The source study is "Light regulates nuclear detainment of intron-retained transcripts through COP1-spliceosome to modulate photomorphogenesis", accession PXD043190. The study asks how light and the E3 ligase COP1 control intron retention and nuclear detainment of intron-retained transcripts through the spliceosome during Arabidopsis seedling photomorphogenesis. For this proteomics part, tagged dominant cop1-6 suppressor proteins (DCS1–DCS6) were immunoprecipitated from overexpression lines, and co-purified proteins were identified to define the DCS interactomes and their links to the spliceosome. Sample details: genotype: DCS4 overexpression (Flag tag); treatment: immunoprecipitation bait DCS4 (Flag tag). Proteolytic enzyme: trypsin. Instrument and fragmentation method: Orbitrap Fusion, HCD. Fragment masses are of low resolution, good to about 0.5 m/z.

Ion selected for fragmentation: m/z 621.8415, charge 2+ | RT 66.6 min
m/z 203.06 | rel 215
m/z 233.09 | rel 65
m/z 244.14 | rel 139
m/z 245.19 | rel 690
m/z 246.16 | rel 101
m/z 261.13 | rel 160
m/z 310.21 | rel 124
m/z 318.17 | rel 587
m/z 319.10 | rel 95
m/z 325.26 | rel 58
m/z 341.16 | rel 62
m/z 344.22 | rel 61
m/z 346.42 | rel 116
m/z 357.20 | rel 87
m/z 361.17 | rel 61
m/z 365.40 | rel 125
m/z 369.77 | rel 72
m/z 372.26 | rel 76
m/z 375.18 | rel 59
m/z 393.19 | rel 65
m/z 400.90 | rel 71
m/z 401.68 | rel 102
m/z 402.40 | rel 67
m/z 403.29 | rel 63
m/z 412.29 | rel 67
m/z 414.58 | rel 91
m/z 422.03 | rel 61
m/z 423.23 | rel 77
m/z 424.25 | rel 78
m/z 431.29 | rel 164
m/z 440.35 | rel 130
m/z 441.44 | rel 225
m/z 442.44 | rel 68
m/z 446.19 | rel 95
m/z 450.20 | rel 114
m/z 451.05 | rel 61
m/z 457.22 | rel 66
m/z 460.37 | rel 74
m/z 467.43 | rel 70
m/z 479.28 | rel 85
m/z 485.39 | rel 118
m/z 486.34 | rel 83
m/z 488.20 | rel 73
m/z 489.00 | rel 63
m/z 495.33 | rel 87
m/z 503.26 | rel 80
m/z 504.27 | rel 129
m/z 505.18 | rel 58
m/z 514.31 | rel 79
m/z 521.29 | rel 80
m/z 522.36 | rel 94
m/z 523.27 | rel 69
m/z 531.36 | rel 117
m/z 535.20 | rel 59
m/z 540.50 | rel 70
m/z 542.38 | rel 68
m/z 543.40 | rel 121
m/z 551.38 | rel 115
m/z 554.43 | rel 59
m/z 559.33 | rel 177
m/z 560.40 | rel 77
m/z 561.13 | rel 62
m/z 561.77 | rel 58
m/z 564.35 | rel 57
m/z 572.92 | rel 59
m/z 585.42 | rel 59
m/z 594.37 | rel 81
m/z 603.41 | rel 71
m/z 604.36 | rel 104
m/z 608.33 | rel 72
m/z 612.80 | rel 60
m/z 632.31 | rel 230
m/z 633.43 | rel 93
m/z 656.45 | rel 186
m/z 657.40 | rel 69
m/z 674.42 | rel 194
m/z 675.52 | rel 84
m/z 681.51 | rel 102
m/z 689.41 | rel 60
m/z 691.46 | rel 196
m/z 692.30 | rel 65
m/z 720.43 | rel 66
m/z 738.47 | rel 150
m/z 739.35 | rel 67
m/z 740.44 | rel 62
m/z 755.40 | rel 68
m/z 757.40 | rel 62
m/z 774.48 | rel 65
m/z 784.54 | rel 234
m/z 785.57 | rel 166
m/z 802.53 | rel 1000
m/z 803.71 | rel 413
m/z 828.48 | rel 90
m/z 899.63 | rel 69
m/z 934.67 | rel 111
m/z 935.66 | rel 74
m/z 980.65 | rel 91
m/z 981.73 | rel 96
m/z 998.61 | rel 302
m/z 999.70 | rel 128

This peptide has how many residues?
The peptide has 12 residues.

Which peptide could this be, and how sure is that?
GIM(+15.99)LGADQPVIL
Chance of being right: 99%
Alternatives: none in contention

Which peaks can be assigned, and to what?
802.53,b8
245.19,y2
318.17,b3
803.71,b8 13C
998.61,b10
441.44,y4
674.42,b7
656.45,b7-H2O
559.33,b6
431.29,b4
738.47,y7-NH3
999.70,b10 13C
531.36,a6
551.38,y5-H2O
980.65,b10-H2O
675.52,b7 13C
560.40,b6 13C
460.37,a5
657.40,b7-H2O 13C
899.63,b9
442.44,y4 13C
755.40,y7
739.35,y7-NH3 13C
774.48,a8

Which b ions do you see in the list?
b3, b4, b6, b7, b8, b9 and b10.

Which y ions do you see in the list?
y2, y4 and y7.

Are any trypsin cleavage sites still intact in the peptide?
The peptide contains none.

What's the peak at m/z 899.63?
m/z 899.63 is b9: the first 9 residues (GIMLGADQP), charge 1+.